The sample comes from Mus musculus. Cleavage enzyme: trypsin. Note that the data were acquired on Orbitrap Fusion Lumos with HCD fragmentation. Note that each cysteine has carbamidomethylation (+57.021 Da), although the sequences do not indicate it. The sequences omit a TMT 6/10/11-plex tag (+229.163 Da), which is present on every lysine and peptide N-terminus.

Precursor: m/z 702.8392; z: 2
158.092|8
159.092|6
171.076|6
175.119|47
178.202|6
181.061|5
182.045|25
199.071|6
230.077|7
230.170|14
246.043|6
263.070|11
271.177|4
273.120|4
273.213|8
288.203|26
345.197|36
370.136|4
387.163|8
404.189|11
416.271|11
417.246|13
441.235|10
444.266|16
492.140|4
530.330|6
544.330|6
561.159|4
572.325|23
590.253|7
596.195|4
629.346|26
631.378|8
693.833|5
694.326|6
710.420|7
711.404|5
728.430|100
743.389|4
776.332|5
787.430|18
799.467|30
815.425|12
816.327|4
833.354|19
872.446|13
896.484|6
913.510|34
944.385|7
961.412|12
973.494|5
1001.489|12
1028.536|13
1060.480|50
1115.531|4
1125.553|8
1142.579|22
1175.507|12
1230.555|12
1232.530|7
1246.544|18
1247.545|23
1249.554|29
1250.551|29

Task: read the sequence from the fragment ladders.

At charge 2+, a precursor m/z of 702.8392 gives a neutral mass of 1403.664 Da.

Stepping through the y ions from the C-terminus, beginning from water plus a proton (19.018):
y1 175.119: +156.101 = R
y3 404.189: +229.070 = tentatively D + N, order unknown
y 590.253: +186.064 = tentatively W, or A + D, or E + G, order unknown
y 776.332: +186.079 = W
y 833.354: +57.022 = G
y 961.412: +128.058 = Q
y 1060.480: +99.068 = V
Subtracting the last y ion from MH+: 344.19 = D with the terminal +229.16

In the b series, reading runs from the N-terminus and begins at a proton (1.007):
b1 345.197: +344.190 = D with the terminal +229.16
b2 444.266: +99.069 = V
b3 572.325: +128.059 = Q
b4 629.346: +57.021 = G
b5 815.425: +186.079 = W
b6 872.446: +57.021 = G
b7 1001.489: +129.043 = E
b8 1115.531: +114.042 = N
b9 1230.555: +115.024 = D
The gap from the last b ion to the whole peptide (MH+, less water) is 156.11, which corresponds to R

The peptide that matches is DVQGWGENDR, with a calculated mass of 1403.663 Da.

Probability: 0.99
Matched peaks: y9 1060.48, y1 175.12, b1 345.20, b4 629.35, b3 572.33, y7 833.35, a5 787.43, b2 444.27, intact tag 230.17, b6 872.45, y8 961.41, b9 1230.56, b5 815.43, b7 1001.49, y3 404.19, a2 416.27, y3-NH3 387.16, y1-NH3 158.09, y8-NH3 944.39, internal-ND 230.08, y5 590.25, precursor-NH3++ 694.33, imm W 159.09, a3 544.33, y6 776.33, a7 973.49, precursor-H2O++ 693.83, y2-NH3 273.12, b8 1115.53, y7-NH3 816.33